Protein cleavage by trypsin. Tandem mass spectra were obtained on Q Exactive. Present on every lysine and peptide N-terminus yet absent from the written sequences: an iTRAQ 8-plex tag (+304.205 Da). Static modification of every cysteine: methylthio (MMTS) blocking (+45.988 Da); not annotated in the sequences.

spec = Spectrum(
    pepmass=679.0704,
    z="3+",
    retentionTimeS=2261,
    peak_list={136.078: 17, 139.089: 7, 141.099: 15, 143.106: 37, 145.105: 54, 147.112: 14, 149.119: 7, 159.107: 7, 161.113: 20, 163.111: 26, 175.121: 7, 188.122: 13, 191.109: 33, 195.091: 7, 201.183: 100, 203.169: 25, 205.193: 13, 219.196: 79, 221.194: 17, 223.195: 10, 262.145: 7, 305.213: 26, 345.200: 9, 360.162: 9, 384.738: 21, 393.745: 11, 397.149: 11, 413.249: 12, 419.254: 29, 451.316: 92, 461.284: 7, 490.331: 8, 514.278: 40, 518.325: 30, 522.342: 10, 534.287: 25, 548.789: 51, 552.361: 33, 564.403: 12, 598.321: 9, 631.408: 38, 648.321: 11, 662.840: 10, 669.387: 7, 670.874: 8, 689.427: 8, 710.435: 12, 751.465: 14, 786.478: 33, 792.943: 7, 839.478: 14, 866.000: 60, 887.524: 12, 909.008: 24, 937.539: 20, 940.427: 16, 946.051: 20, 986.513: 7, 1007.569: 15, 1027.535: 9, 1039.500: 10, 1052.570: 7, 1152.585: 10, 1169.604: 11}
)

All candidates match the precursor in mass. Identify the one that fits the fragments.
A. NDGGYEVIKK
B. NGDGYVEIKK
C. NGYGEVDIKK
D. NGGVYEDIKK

Answer: A (NDGGYEVIKK). Count of matched b and y ions: 9 for A, 6 for B, 5 for C and 5 for D.

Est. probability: 99%
Peak labels: 451.316 -> y1, 751.465 -> y8++, 419.254 -> b1, 534.287 -> b2, 648.321 -> b4, 940.427 -> b6, 1039.500 -> b7, 1152.585 -> b8, 792.943 -> b9++, 136.078 -> immonium Y, 305.213 -> whole tag